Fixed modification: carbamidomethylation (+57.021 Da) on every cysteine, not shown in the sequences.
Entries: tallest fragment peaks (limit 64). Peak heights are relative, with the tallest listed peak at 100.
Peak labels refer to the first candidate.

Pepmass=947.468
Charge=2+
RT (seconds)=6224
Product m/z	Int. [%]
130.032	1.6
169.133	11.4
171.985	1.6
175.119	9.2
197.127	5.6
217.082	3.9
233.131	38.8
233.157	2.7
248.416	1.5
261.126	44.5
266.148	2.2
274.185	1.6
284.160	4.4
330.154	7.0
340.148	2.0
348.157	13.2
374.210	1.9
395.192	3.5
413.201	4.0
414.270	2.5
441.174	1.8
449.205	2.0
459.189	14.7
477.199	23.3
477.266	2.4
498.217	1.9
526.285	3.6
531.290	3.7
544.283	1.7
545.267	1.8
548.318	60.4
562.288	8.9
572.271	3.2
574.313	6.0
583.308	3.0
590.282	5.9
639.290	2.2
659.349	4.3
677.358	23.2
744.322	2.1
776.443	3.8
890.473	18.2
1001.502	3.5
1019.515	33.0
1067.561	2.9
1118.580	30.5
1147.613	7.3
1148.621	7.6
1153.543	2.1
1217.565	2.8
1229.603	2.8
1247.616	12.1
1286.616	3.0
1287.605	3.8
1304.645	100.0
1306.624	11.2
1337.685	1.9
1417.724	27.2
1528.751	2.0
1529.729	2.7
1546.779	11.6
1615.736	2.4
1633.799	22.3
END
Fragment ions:
y11	1304.65
y4	548.32
b2	261.13
a2	233.13
y8	1019.52
y9	1118.58
y12	1417.72
b4	477.20
y5	677.36
y14	1633.80
y7	890.47
b4-H2O	459.19
b3	348.16
y10	1247.62
y13	1546.78
y1	175.12
a5	562.29
b5	590.28
b2-CH4SO	197.13
b3-CH4SO	284.16
y5-H2O	659.35
b4-CH4SO	413.20
int SE	217.08
y11-NH3	1287.61
y4-NH3	531.29
b5-CH4SO	526.29
y8-H2O	1001.50
b5-H2O	572.27
b6-CH4SO	583.31
y10-H2O	1229.60
b11	1217.57
y13-NH3	1529.73
a4	449.21
y13-H2O	1528.75
Sequence: M(ox)LSEIGEVENVEPYIR [almost certain, 99%]
Modified residues: oxidation on M1; Theoretical neutral mass: 1892.9190 Da; Taxon: Bacillus atrophaeus

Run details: The sample analysed here came from Bacillus atrophaeus ATCC 9372. Conditions of this sample: strain: ATCC 9372; material: spores; extract: SDS-PAGE single band, trypsin digest. The proteins underwent trypsin digestion. Run on Q Exactive HF.